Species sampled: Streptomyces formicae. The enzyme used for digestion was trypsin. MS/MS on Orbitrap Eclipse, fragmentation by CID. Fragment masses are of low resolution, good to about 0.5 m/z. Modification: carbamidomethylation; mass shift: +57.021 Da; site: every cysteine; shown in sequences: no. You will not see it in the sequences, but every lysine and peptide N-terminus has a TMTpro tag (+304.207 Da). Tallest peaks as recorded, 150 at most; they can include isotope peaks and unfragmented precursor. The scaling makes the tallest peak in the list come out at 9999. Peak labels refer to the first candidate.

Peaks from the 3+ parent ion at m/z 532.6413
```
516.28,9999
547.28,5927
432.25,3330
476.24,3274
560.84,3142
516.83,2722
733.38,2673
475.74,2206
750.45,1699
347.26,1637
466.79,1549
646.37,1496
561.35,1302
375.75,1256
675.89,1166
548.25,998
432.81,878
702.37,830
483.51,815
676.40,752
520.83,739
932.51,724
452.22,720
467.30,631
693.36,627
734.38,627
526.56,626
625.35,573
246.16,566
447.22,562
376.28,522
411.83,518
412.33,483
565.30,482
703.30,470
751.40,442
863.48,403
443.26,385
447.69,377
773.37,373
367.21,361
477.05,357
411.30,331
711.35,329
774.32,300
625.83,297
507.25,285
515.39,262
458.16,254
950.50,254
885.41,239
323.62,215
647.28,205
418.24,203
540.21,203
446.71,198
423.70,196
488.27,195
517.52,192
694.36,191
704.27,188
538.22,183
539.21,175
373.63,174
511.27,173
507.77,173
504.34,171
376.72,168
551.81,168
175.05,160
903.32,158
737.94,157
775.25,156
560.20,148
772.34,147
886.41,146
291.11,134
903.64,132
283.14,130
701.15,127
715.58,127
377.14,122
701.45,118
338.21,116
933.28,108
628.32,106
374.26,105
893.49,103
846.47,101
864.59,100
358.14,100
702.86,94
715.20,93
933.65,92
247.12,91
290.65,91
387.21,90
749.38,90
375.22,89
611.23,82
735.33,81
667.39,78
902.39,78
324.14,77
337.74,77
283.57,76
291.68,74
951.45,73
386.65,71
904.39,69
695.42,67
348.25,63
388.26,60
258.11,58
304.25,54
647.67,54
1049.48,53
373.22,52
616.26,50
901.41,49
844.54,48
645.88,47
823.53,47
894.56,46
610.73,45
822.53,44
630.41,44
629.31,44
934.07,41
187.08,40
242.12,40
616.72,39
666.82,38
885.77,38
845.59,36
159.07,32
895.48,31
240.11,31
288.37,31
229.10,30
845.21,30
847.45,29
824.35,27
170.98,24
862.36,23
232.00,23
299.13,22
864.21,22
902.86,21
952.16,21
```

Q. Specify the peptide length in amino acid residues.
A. It has 12 residues.

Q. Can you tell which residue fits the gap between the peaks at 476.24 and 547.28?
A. Measured gap 71.04 versus residue mass 71.04: a match to alanine (A).

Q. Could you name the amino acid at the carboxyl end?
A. R = arginine.

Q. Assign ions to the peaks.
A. y2 at 246.16, y6++ at 323.62, y3 at 347.26, y7++ at 367.21, b4++ at 375.75, b5++ at 432.25, y9-H2O++ at 443.26, y4-H2O at 458.16, b6-H2O++ at 466.79, b6++ at 475.74, y4 at 476.24, y4 13C at 477.05, y10++ at 516.28, y5 at 547.28, y5 13C at 548.25, b8++ at 560.84, b2 at 565.30, b9++ at 625.35, y6 at 646.37, y6 13C at 647.28, b10++ at 675.89, b3 at 693.36, b3 13C at 694.36, b11-H2O++ at 702.37, b11++ at 711.35, y7 at 733.38, y7 13C at 734.38, b4 at 750.45, b4 13C at 751.40, b5 at 863.48, b6-H2O at 932.51, b6 at 950.50, b6 13C at 951.45

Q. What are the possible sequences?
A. FLQGLSVAETAR
How sure: 99%

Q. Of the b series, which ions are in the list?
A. b2, b3, b4, b5, b6, b8, b9, b10 and b11.